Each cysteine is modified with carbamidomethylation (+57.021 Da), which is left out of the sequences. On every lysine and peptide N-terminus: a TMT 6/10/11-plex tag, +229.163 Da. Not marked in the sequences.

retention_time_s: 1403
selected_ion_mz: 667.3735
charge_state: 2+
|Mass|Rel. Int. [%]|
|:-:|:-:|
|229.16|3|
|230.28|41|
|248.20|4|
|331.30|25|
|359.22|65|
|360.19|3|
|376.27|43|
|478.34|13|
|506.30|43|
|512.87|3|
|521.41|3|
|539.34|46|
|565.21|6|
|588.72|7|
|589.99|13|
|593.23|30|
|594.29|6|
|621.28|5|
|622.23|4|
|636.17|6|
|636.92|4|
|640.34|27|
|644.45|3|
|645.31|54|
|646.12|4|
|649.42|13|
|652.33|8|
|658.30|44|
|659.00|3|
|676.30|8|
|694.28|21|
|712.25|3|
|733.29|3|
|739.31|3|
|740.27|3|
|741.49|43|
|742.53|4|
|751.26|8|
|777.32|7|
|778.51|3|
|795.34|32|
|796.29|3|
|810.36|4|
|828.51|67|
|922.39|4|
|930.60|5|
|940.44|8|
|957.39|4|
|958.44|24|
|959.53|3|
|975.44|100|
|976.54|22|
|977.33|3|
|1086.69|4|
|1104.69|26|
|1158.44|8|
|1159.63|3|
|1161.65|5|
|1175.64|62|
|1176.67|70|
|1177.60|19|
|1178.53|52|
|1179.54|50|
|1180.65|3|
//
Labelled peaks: 331.30 = a1 | 359.22 = b1 | 360.19 = b1 isotope | 376.27 = y1 | 478.34 = a2 | 506.30 = b2 | 521.41 = y2-H2O | 539.34 = y2 | 565.21 = a3 | 593.23 = b3 | 594.29 = b3 isotope | 640.34 = y3 | 658.30 = precursor-H2O++ | 676.30 = b4-H2O | 694.28 = b4 | 741.49 = y4 | 742.53 = y4 isotope | 777.32 = b5-H2O | 778.51 = b5-H2O isotope | 795.34 = b5 | 796.29 = b5 isotope | 810.36 = y5-H2O | 828.51 = y5 | 940.44 = b6-H2O | 958.44 = b6 | 959.53 = b6 isotope | 975.44 = y6 | 976.54 = y6 isotope
Hits:
  EFSTTYK (secure)
Mods: only the fixed ones
Elemental formula: C56[13C]8H98N10[15N]2O18
Share of listed intensity explained: 58%
Protein: Spectrin alpha chain, erythrocytic 1 (Spta1, P08032)
Residues: 2271-2277
Taxon: Mus musculus
Precursor neutral mass: 1332.732 Da

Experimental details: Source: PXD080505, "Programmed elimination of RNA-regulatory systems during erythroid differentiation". Organisms in this study: Homo sapiens and Mus musculus. The sample: material: sorted blood reticulocytes; method: TMT multiplexed, SPS-MS3 with FAIMS; fraction: BPRP fraction 07. Digestion enzyme: trypsin. Frag. method: CID. MS2 resolution: low (0.5 m/z tolerance).